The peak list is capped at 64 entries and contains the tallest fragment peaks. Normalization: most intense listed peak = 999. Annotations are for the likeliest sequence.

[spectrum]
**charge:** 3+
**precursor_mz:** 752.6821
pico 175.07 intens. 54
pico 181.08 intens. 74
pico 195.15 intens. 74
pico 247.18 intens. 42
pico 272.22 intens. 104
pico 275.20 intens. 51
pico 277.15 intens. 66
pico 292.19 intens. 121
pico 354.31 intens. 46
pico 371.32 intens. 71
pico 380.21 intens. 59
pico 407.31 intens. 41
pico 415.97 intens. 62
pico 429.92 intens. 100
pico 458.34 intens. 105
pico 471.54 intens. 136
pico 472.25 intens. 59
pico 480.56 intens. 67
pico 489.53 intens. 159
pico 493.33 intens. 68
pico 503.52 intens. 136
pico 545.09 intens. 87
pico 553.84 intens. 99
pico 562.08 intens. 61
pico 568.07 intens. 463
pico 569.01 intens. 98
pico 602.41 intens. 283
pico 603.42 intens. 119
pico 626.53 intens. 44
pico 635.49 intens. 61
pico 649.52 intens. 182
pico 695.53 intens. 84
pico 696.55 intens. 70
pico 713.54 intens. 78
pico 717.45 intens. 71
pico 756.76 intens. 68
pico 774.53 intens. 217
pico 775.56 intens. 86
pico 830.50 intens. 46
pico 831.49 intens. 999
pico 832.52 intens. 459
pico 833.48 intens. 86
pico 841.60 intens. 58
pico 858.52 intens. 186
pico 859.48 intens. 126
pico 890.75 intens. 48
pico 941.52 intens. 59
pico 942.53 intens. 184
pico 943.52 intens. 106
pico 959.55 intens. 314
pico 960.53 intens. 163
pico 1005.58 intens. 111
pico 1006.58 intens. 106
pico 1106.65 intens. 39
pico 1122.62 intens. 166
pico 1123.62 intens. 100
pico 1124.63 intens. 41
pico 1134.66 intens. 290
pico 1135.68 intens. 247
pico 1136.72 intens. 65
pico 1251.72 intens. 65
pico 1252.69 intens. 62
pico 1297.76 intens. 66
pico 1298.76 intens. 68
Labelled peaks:
* 175.07 = y1
* 371.32 = y3
* 458.34 = y4
* 602.41 = y6
* 830.50 = y9
* 415.97 = y9²⁺
* 195.15 = b2
* 568.07 = b9²⁺
* 1298.76 = b10
* 354.31 = y3-NH3
* 941.52 = y10-NH3
* 831.49 = a7
* 603.42 = y6 iso1
First choice: GHK[Carboxymethyl]ISDYFEYQGGNGSSPVR
Confidence: 70%

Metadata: Material from Homo sapiens was analysed. Recorded for this sample: strain: HEK293T; material: cells; treatment: tandem affinity purification with SFB-TLK1 bait; extract: streptavidin and S-protein affinity purified complexes. The digest was prepared with trypsin. Instrument for these spectra: Orbitrap Fusion Lumos. Fragments were measured at unit resolution, so match them within 0.5 m/z.